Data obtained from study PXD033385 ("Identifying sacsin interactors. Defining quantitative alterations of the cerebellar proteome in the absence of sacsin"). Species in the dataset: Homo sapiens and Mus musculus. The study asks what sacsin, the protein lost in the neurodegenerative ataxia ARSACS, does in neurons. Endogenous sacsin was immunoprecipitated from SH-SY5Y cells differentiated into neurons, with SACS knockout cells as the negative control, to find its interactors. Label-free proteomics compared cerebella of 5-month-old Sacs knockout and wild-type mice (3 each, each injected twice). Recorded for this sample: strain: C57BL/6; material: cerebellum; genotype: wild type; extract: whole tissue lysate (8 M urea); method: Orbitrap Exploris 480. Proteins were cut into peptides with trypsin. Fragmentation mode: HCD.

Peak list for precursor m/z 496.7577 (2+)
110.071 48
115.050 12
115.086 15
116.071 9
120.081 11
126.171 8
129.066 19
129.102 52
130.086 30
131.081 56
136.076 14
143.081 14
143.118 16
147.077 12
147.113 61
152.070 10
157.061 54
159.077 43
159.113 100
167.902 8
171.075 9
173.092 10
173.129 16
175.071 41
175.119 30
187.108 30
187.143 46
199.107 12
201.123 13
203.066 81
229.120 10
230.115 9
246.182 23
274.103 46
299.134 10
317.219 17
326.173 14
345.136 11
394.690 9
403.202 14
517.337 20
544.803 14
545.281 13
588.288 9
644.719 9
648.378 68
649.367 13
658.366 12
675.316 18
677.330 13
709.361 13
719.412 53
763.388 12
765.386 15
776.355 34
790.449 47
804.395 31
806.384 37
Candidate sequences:
1) SDAAMTVAVK (prob. 99%)
Bond coverage: 7 of 9
Neutral mass: 991.501 Da
Assignments: y1-H2O = 129.102; y1-NH3 = 130.086; y1 = 147.113; a2 = 175.071; b2 = 203.066; y2 = 246.182; b3 = 274.103; y3 = 317.219; b4 = 345.136; int(AMTV) = 403.202; y5 = 517.337; y6 = 648.378; y7 = 719.412; y8 = 790.449